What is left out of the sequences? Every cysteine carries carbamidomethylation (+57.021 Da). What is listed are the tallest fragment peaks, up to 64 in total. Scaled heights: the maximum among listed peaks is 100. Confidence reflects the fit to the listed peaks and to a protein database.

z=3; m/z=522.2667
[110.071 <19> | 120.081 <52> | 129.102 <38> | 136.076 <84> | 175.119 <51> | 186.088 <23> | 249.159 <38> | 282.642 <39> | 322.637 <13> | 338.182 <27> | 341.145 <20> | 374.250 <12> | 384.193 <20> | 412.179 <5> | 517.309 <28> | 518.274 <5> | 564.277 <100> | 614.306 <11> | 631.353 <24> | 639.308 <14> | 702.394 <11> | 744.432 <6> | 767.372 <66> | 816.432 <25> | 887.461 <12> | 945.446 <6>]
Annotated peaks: 564.277 -> y4, 136.076 -> imm(Y), 175.119 -> y1, 282.642 -> y4²⁺, 338.182 -> y2, 816.432 -> b8, 631.353 -> b6, 186.088 -> AN internal, 341.145 -> NPE internal, 110.071 -> imm(H), 887.461 -> b9, 702.394 -> b7, 614.306 -> b12²⁺, 412.179 -> ANPE internal, 518.274 -> b5
Candidate: (pyro)-QVIGHLANANPEYR - 99%
Modifications: cyclisation to pyroglutamate on the N-terminus; Precursor error: -0.7 ppm; Explained intensity: 61%; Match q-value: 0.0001; Source protein: ATP synthase gamma chain (atpG, Q88BX3); Protein positions: 51-64; Protein's organism: Pseudomonas putida; Order not fixed by the main ion series: Q1-H5, P11-E12

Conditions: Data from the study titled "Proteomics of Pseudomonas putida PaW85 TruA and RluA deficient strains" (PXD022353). Taxonomy: Pseudomonas putida KT2440. Recorded for this sample: strain: PaW85 (KT2440 isogenic); material: whole cells; genotype: truA deletion; medium: M9 glucose + casamino acids; time: mid-log phase. The protease here was trypsin. Mass spectrometer used: LTQ Orbitrap XL.